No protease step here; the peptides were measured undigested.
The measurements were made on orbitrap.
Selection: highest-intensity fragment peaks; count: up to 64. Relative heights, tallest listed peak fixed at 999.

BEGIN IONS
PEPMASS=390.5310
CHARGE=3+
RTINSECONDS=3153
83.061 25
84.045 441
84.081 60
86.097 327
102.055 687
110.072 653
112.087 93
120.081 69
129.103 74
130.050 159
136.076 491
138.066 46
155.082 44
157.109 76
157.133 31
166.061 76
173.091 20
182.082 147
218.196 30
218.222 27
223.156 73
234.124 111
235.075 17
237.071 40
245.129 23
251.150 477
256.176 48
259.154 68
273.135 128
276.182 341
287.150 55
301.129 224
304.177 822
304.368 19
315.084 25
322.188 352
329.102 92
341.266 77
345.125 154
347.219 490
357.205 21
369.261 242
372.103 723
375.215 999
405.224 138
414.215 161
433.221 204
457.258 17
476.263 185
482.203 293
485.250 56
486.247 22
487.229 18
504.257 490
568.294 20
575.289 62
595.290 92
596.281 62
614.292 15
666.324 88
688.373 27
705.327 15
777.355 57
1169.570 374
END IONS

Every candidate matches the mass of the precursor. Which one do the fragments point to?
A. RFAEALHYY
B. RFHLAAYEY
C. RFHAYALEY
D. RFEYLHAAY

A: RFAEALHYY. Matches among the b and y ions: 9 for A, 2 for B, 2 for C and 4 for D.

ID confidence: confident, 99%
Ion assignments: {"imm(E-H2O)": 84.045, "imm(L/I)": 86.097, "imm(E)": 102.055, "imm(H)": 110.072, "imm(R-NH3)": 112.087, "imm(F)": 120.081, "imm(Y)": 136.076, "y1": 182.082, "int(LH-CO)": 223.156, "int(LH)": 251.150, "int(HY-CO)": 273.135, "a2": 276.182, "b2-NH3": 287.150, "int(HY)": 301.129, "b2": 304.177, "int(ALH)": 322.188, "a3": 347.219, "b3-H2O": 357.205, "b3": 375.215, "int(LHY)": 414.215, "a4": 476.263, "y3": 482.203, "int(ALHY)": 485.250, "b4-H2O": 486.247, "b4-NH3": 487.229, "b4": 504.257, "b5": 575.289, "y4": 595.290, "y5": 666.324, "b6": 688.373, "y6-H2O": 777.355, "precursor": 1169.570}